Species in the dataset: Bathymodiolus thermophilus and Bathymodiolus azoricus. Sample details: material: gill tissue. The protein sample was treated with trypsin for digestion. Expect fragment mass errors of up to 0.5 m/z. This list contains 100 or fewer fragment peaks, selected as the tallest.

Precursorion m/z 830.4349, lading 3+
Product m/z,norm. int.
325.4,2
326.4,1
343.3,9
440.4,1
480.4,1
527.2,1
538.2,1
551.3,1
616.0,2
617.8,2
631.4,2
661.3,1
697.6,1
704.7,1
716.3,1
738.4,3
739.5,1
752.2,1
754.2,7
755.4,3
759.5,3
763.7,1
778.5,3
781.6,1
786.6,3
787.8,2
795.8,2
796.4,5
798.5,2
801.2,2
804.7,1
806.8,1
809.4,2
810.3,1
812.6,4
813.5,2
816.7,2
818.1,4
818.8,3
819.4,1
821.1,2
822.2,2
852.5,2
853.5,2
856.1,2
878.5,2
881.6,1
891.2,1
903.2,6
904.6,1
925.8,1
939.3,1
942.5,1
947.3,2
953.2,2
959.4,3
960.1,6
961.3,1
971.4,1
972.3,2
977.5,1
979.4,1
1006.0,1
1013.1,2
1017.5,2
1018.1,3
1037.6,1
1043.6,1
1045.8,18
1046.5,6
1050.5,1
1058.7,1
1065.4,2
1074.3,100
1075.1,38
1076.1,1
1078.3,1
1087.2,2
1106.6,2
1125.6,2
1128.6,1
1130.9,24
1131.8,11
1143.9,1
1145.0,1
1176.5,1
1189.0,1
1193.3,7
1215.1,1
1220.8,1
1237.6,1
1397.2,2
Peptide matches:
1. NDIGGDLTIDQLKNDVNIAYIGK: 99%
Modified residues: none; Explained intensity: 47%; Order not shown by the fragments: N1-D2, G5-L7, I9-D10, Q11-V16, N17-K23
Peak assignments: b3 = 343.3 | y13++ = 738.4 | y21+++ = 754.2 | y7 = 778.5 | y15++ = 852.5 | y16++ = 903.2 | y19++ = 1045.8 | y20++ = 1074.3 | b11-NH3 = 1125.6 | y21++ = 1130.9